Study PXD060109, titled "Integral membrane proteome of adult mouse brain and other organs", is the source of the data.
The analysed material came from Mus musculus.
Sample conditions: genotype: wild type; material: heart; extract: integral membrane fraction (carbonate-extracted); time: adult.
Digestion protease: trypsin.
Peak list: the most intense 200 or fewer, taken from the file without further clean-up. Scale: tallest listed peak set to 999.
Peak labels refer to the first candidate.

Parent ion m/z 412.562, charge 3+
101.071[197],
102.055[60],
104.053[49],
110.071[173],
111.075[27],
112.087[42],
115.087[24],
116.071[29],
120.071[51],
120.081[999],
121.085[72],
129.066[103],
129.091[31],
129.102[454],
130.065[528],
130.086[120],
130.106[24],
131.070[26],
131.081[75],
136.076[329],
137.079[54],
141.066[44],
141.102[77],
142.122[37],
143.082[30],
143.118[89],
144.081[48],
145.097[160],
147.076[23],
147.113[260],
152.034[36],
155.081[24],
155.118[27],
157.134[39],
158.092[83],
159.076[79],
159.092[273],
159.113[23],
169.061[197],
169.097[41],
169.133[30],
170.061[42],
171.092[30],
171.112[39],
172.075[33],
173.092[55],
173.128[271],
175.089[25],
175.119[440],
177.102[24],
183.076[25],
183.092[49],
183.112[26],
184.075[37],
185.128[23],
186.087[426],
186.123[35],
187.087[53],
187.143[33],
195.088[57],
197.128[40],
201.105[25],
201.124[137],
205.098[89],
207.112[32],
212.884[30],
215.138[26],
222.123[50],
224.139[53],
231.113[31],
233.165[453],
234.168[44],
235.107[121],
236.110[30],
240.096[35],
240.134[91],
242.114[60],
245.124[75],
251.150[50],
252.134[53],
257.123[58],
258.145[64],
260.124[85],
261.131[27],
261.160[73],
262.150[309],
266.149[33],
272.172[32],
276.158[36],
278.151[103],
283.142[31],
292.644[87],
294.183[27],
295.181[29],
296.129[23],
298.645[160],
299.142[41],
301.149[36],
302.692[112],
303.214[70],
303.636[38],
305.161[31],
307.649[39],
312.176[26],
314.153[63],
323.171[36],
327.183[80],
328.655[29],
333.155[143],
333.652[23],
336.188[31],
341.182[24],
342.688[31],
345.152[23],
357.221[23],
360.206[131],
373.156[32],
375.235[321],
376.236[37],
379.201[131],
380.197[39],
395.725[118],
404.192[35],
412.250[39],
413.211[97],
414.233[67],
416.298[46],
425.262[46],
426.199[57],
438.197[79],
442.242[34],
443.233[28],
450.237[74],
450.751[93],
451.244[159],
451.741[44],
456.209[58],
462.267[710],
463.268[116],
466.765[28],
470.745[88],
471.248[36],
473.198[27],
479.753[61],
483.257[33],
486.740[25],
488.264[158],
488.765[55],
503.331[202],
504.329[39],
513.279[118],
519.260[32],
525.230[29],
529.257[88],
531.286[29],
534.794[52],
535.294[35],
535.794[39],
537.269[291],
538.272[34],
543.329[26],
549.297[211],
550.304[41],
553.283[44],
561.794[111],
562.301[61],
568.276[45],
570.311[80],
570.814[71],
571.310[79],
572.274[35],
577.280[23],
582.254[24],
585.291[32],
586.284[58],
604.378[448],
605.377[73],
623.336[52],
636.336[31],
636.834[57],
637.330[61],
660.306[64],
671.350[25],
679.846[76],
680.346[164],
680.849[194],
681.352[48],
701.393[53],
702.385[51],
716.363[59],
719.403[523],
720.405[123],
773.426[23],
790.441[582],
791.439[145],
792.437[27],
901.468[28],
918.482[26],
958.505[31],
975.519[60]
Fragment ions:
101.071  immonium Q
112.087  immonium R-NH3
120.081  immonium F
121.085  immonium F isotope
158.092  y1-NH3
175.119  y1
233.165  a2
234.168  a2 isotope
257.123  internal GQA
261.160  b2
302.692  y5++
303.214  y2
333.155  internal FGQ
360.206  y6++
395.725  y7++
404.192  internal FGQA
416.298  y3
450.751  y8-H2O++
451.244  y8-NH3++
479.753  y9-NH3++
488.264  y9++
488.765  y9++ isotope
503.331  y4
531.286  b10++
553.283  y10-NH3++
561.794  y10++
562.301  y10++ isotope
604.378  y5
605.377  y5 isotope
701.393  y6-H2O
702.385  y6-NH3
719.403  y6
720.405  y6 isotope
790.441  y7
791.439  y7 isotope
792.437  y7 2nd isotope
901.468  y8-NH3
975.519  y9
Best match: IFGQAN(deam)TSLKR
Assignment confidence: secure, 99%
Other candidates: none close
Mods: deamidation on N6
Matched intensity: 34%
Backbone bonds with an ion: 9 of 10
Organism: Mus musculus